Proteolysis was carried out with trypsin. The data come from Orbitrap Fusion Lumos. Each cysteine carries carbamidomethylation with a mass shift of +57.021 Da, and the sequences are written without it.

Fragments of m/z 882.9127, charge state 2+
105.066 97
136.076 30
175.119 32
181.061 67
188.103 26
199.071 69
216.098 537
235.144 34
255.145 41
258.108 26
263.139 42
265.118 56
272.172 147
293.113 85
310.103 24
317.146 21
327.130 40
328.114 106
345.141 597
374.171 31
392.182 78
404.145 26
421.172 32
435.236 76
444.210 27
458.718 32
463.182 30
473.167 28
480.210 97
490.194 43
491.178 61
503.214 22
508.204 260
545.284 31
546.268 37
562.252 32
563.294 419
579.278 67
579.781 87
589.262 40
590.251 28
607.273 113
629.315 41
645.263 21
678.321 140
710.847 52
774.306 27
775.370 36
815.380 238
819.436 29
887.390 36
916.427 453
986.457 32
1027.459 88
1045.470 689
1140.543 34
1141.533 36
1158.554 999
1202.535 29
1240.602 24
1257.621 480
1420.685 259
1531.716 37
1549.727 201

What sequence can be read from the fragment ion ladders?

The neutral mass is 1763.811 Da for the 2+ precursor at m/z 882.9127.

y ions: C-terminus first, starting mass water plus a proton (19.018):
y1 175.119: +156.101 = R
y2 272.172: +97.053 = P
y3 435.236: +163.064 = Y
y4 563.294: +128.058 = Q
y5 678.321: +115.027 = D
y6 815.380: +137.059 = H
y7 916.427: +101.047 = T
y8 1045.470: +129.043 = E
y9 1158.554: +113.084 = L/I
y10 1257.621: +99.067 = V
y11 1420.685: +163.064 = Y
y12 1549.727: +129.042 = E
Remainder from the last y ion to MH+: 215.09 = possibly N + T, or Q + S

The b series is read from the N-terminus and starts from a proton (1.007):
b2 216.098: +215.091 = possibly N + T, or Q + S
b3 345.141: +129.043 = E
b4 508.204: +163.063 = Y
b5 607.273: +99.069 = V
b? 1202.535: +595.262 = a gap of unknown composition

So far the sequence reads [215.091 Da]EYVLETHDQYPR, with masses in place of the unread parts. L is written for L/I.

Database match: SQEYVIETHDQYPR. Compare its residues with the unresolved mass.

SQ weighs 215.091, for the gap of 215.091.
The whole peptide comes to 1763.811 Da, against 1763.811 measured.

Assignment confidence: secure
Annotation: 175.119: y1, 272.172: y2, 435.236: y3, 563.294: y4, 678.321: y5, 815.380: y6, 916.427: y7, 458.718: y7²⁺, 1045.470: y8, 1158.554: y9, 579.781: y9²⁺, 1257.621: y10, 629.315: y10²⁺, 1420.685: y11, 710.847: y11²⁺, 1549.727: y12, 775.370: y12²⁺, 216.098: b2, 345.141: b3, 508.204: b4, 607.273: b5, 1202.535: b10, 255.145: y2-NH3, 545.284: y4-H2O, 546.268: y4-NH3, 1027.459: y8-H2O, 1140.543: y9-H2O, 1141.533: y9-NH3, 1240.602: y10-NH3, 1531.716: y12-H2O, 199.071: b2-NH3, 327.130: b3-H2O, 328.114: b3-NH3, 490.194: b4-H2O, 491.178: b4-NH3, 589.262: b5-H2O, 590.251: b5-NH3, 188.103: a2, 317.146: a3, 480.210: a4, 579.278: a5, 235.144: internal YV-CO, 258.108: internal QE, 263.139: internal YV, 265.118: internal EY-CO, 293.113: internal EY, 374.171: internal EYV-H2O, 392.182: internal EYV, 421.172: internal QEY, 136.076: immonium Y